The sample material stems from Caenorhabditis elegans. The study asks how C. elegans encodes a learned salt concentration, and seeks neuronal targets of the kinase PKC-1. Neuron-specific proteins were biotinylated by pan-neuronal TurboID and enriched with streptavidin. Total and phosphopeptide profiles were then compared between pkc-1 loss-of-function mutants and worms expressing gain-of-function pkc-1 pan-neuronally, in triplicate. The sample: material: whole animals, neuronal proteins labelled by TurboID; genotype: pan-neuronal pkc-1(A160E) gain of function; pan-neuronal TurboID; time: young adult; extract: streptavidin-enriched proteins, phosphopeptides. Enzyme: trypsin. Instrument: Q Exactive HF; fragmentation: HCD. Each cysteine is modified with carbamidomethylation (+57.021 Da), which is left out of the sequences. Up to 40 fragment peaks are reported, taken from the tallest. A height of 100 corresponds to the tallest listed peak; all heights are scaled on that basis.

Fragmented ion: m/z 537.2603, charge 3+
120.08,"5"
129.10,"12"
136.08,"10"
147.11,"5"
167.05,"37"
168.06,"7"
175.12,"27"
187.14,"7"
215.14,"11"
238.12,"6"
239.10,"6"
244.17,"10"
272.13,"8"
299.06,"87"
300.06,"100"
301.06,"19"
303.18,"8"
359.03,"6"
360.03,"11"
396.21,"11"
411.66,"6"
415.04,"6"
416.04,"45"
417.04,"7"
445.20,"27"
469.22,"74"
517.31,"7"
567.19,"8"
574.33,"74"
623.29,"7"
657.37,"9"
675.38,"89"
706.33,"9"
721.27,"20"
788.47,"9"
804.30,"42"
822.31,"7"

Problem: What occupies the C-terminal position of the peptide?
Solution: Arginine, R.

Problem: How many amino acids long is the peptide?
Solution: Its length is 14 residues.

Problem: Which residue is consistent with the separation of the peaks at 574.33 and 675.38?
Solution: They sit 101.05 apart, and that matches threonine (T) (residue mass 101.05).

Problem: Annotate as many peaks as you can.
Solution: y1 +R (175.12), y2 +Q (303.18), y4 +TI (517.31), y5 +G (574.33), y6 +T (675.38), y7 +I (788.47), b2 +RD (272.13), b4 +S(+79.97)Q (567.19), b6 +PG (721.27), b7 +T (822.31), b7^2 (411.66), y6-H2O (657.37), b4-H3PO4 (469.22), b6-H3PO4 (623.29), b7-H2O (804.30), int. TI-CO (187.14), int. TI (215.14)

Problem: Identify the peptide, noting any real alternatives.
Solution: RDS(+79.97)QPGTITGTIQR, 0.99

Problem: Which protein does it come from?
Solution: Sun domain-containing protein 1 (sun-1, Q20924), residues 41 to 54.

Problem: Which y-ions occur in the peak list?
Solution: y1, y2, y4, y5, y6 and y7.